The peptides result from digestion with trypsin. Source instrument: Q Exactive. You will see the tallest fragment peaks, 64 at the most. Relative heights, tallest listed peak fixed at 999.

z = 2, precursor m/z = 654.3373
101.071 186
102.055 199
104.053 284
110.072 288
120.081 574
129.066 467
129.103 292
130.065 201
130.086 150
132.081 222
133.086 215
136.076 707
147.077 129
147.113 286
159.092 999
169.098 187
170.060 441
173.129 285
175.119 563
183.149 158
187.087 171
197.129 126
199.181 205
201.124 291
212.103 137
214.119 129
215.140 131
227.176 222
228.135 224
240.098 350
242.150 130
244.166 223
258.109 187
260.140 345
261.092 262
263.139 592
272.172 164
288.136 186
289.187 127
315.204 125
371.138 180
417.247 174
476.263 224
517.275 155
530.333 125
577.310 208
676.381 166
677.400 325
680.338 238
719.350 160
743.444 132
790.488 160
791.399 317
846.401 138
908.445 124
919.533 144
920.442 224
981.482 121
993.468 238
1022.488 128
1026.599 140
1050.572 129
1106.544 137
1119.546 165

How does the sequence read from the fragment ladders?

The precursor ion at m/z 654.3373 carries charge 2+, so its neutral mass is 1306.660 Da.

y ions in order from the C-terminus, measured from water plus a proton (19.018):
y1 147.113: +128.095 = K
y3 289.187: +142.074 = a gap consistent with A + A
y4 417.247: +128.060 = Q
y5 530.333: +113.086 = L/I
y6 677.400: +147.067 = F
y7 790.488: +113.088 = L/I
y8 919.533: +129.045 = E
y9 1050.572: +131.039 = M
From the last y ion to the intact peptide (MH+): 257.10 = a gap (could be E + Q, in either order)

From these steps alone: [257.10]MELFLQ[142.074]K. Each L may be isoleucine.

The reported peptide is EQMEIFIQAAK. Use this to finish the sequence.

257.10 = EQ (calculated 257.101)
142.074 = AA (calculated 142.074)
The whole peptide comes to 1306.659 Da, against 1306.660 measured.

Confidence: 99%
Marked peaks:
147.113	y1+ +K
289.187	y3+ +AA
417.247	y4+ +Q
530.333	y5+ +I
677.400	y6+ +F
790.488	y7+ +I
919.533	y8+ +E
1050.572	y9+ +M
258.109	b2+ +EQ
129.103	y1-H2O+
130.086	y1-NH3+
201.124	y2-NH3+
517.275	y9-NH3++
240.098	b2-H2O+
371.138	b3-H2O+
102.055	a1+
101.071	Q immonium
104.053	M immonium
120.081	F immonium